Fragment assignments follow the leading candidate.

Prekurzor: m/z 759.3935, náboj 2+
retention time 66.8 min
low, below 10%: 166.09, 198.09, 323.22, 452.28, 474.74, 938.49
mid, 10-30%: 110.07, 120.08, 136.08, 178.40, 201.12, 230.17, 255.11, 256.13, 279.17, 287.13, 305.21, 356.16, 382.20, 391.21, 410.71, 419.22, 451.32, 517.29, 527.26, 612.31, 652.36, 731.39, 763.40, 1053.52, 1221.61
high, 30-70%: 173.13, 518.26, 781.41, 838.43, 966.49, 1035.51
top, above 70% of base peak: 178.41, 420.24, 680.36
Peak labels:
ion	m/z
y1	166.09
y2	279.17
b1	420.24
b2	517.29
b3	680.36
b4	781.41
b5	838.43
b6	966.49
b7	1053.52
b4-H2O	763.40
b7-H2O	1035.51
b9-H2O	1221.61
a3	652.36
a6	938.49
int SL-CO	173.13
int SL	201.12
int TGQ	287.13
imm. F	120.08
imm. Y	136.08
cleaved tag	305.21
Candidate peptides:
#1 (tmtpro)-DPYTGQSVSLF (0.99)
Mods: a TMTpro tag on the N-terminus | Formula: C63[13C]7H105N13[15N]2O22 | Theoretical neutral mass: 1516.7734 Da | Precursor error: -0.6 ppm | Share of listed intensity explained: 59% | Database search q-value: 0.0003 | Protein's organism: Homo sapiens | Observed mass: 1516.772 Da | Order not shown by the fragments: V8-S9

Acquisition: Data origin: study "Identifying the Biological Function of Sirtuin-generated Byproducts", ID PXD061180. The sample comes from Homo sapiens. Experimental condition: strain: HCT116; material: cell lysate; extract: soluble fraction after 48-58 °C heat gradient; multiplexed treatments: water control, O-acetyl-ADP-ribose, ADP-ribose, nicotinamide, NAD, AMP (1 mM each). The protease used was trypsin. Peptides were fragmented with HCD and the spectra were recorded on Orbitrap Fusion Lumos.